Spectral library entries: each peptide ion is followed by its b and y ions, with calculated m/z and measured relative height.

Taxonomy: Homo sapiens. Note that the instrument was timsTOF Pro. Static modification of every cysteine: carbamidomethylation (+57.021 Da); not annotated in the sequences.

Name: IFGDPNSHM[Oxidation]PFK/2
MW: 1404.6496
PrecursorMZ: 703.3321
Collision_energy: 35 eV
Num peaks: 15
261.1598 12 b2
294.1812 51 y2
391.2340 59 y3
433.2082 98 b4
538.2694 52 y4
644.3038 100 b6
675.3283 94 y5
731.3359 59 b7
762.3604 55 y6
868.3948 31 b8
876.4033 28 y7
973.4560 47 y8
1088.4829 46 y9
1145.5044 82 y10
1292.5729 30 y11

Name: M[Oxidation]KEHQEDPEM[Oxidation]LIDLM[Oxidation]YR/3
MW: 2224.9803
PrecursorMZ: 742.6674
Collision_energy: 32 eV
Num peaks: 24
400.1738 24 b6^2+
457.6873 35 b7^2+
485.2177 23 y3
542.2391 36 b4
543.7698 59 y8^2+
570.7349 55 b9^2+
598.3018 40 y4
644.2526 70 b10^2+
656.8174 62 y10^2+
700.7947 54 b11^2+
713.3287 100 y5
714.3309 30 y11^2+
757.3367 47 b12^2+
799.3403 14 b6
814.8502 24 b13^2+
826.4128 57 y6
871.3922 28 b14^2+
911.4109 44 y14^2+
914.3672 24 b7
939.4968 30 y7
944.9099 15 b15^2+
1086.5322 27 y8
1140.4626 30 b9
1400.5820 6 b11

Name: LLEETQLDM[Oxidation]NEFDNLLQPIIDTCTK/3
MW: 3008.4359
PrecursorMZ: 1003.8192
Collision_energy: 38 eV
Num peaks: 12
474.2469 61 y8^2+
485.2606 52 b4
509.2388 77 y4
538.2762 76 y9^2+
586.3083 77 b5
624.2657 36 y5
714.3668 79 b6
737.3498 67 y6
827.4509 100 b7
947.4866 73 y8
1034.4899 49 y17^2+
1075.5452 71 y9

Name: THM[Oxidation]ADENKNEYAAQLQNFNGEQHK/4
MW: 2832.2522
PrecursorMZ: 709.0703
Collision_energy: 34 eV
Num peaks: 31
239.1139 42 b2
271.1401 40 y4^2+
284.1717 35 y2
299.6508 59 y5^2+
386.1493 95 b3
412.2303 42 y3
430.2065 35 y7^2+
457.1864 15 b4
487.2279 25 y8^2+
541.2729 13 y4
551.2573 57 y9^2+
572.2133 45 b5
593.7433 49 b10^2+
598.2944 100 y5
607.7993 32 y10^2+
675.2750 56 b11^2+
701.2559 24 b6
707.3471 30 y12^2+
710.7935 34 b12^2+
712.3373 94 y6
742.8657 21 y13^2+
746.3121 99 b13^2+
810.3414 58 b14^2+
815.2988 36 b7
859.4057 27 y7
866.8834 7 b15^2+
943.3938 21 b8
973.4486 42 y8
1101.5072 14 y9
1118.4899 17 b19^2+
1349.5426 13 b11

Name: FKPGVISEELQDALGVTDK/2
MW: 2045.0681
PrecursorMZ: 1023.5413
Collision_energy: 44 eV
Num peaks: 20
276.1707 38 b2
363.1874 71 y3
373.2234 57 b3
462.2558 100 y4
519.2773 59 y5
529.3133 53 b5
632.3614 65 y6
642.3973 64 b6
703.3985 30 y7
729.4294 50 b7
818.4254 38 y8
858.4720 11 b8
946.4840 10 y9
1100.5986 12 b10
1188.6107 25 y11
1317.6532 51 y12
1343.6842 27 b12
1404.6853 37 y13
1414.7213 67 b13
1517.7693 50 y14

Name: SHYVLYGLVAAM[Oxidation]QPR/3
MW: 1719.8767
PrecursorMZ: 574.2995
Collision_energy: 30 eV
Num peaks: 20
225.0982 7 b2
272.1717 21 y2
388.1616 89 b3
394.7078 19 y7^2+
400.2303 51 y3
410.7030 20 b7^2+
467.2451 22 b8^2+
487.2299 100 b4
516.7793 9 b9^2+
547.2657 47 y4
552.2979 18 b10^2+
600.3140 66 b5
618.3028 38 y5
689.3399 79 y6
763.3774 28 b6
788.4083 48 y7
820.3988 72 b7
901.4924 25 y8
933.4829 48 b8
958.5139 6 y9